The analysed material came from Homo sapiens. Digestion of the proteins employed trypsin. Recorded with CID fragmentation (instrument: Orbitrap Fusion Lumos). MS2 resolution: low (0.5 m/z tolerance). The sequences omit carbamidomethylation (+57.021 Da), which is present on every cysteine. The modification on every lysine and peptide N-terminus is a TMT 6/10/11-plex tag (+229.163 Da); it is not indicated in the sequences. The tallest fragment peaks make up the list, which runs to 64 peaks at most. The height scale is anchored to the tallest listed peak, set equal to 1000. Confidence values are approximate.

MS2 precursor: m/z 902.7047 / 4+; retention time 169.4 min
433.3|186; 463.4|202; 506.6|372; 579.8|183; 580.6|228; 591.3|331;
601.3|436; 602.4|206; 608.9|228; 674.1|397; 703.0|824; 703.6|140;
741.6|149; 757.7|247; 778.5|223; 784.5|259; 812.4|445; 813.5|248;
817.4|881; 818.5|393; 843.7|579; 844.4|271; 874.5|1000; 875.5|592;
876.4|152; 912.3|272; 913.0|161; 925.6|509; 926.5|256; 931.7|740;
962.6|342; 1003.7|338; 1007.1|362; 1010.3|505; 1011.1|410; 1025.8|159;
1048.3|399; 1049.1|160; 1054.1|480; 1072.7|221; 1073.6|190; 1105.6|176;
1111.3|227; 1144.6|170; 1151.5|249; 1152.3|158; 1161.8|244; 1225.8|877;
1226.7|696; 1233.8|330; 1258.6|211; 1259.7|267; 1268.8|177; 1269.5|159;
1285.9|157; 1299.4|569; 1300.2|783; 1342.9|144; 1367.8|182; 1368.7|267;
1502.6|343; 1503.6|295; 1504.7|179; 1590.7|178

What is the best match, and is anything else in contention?
EIEPNLFADEDSPVHGDILEFHGPEGTGK, high

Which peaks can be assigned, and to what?
y7 874.5
y6 817.4
b20^2+ 1225.8
y18^3+ 703.0
y7 isotope 875.5
y14^2+ 843.7
b21^2+ 1299.4
b6 925.6
y17^2+ 1010.3
b5 812.4
b3 601.3
b17^2+ 1048.3
y6 isotope 818.5
b11 1502.6
y4 591.3
b11 isotope 1503.6
y15^2+ or b22^3+ 912.3
y22-H2O^2+ 1259.7
b6 isotope 926.5
b5 isotope 813.5
y19^2+ 1111.3
b7 1072.7
b9 1258.6
b3 isotope 602.4
b6^2+ 463.4
b7 isotope 1073.6
y2 433.3
y9^2+ 579.8
b22^2+ 1367.8
y22^2+ 1268.8

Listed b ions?
b3, b5, b6, b7, b9, b11, b17, b20, b21 and b22.

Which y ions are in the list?
y2, y4, y6, y7, y9, y14, y17, y18, y19 and y22.